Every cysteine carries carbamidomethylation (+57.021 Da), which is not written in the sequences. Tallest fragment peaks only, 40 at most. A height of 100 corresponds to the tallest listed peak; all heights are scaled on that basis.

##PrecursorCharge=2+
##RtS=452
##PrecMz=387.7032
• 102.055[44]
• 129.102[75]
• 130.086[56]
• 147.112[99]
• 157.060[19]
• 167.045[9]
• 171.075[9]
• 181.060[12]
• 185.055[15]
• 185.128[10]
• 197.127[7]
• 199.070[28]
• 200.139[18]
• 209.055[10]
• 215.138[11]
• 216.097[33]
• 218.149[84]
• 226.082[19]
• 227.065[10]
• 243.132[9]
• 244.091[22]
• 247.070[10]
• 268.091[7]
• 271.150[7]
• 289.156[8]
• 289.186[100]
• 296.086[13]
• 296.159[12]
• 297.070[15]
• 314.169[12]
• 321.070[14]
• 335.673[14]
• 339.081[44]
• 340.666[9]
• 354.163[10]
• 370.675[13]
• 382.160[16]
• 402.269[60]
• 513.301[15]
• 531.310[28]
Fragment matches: y_1+ +K (147.112), y_2+ +A (218.149), y_3+ +A (289.186), y_4+ +I (402.269), y_5+ +E (531.310), b_2+ +NE (244.091), y_1-H2O+ (129.102), y_1-NH3+ (130.086), y_2-H2O+ (200.139), y_5-H2O+ (513.301), b_2-H2O+ (226.082), b_2-NH3+ (227.065), a_2+ (216.097), int(IA) (185.128), int(EI-CO) (215.138), int(EI) (243.132), int(EIA-H2O) (296.159), int(EIA) (314.169), imm. E (102.055)
Peptide: NEEIAAK
Conf.: 0.99
Other possibilities: none in contention
Formula: C32H55N9O13
Theoretical neutral mass: 773.3919 Da
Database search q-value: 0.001
Neutral mass: 773.392 Da

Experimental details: Proteins were digested with trypsin. MS/MS on Q Exactive, fragmentation by HCD.